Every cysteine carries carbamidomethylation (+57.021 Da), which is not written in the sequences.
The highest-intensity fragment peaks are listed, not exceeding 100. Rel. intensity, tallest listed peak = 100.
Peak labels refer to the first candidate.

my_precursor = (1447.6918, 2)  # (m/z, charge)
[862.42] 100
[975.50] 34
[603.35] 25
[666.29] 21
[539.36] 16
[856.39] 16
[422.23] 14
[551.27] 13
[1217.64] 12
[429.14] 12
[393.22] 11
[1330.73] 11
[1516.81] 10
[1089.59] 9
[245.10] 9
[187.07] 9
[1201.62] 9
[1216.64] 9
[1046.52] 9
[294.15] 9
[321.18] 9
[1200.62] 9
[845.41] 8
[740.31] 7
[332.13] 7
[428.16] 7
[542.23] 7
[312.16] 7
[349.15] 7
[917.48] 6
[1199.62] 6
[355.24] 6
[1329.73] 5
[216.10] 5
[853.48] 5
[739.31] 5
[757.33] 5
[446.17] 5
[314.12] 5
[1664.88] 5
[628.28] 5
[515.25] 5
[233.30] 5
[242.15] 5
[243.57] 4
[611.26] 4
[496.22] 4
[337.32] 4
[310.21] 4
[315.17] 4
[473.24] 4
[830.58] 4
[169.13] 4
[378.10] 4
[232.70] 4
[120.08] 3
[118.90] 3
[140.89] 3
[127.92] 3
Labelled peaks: 294.15: y2; 393.22: y3; 603.35: y5; 917.48: y8; 1046.52: y9; 446.17: b4; 539.36: y5-CH4SO; 853.48: y8-CH4SO; 428.16: b4-H2O; 429.14: b4-NH3; 628.28: b6-H2O; 757.33: b7-NH3; 856.39: b8-NH3; 310.21: internal-PIV; 315.17: internal-SQV; 120.08: Imm-F
First choice: QMGELSQVLADIDDFSVEGQEPIVM[Oxidation]K
Match probability: 60%
Neutral mass: 2893.369 Da

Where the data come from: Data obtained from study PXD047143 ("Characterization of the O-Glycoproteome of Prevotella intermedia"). The biological material was derived from Prevotella intermedia ATCC 25611 = DSM 20706. Sample conditions: strain: ATCC 25611. The protein sample was treated with trypsin for digestion. Instrument of acquisition: Orbitrap Fusion Lumos.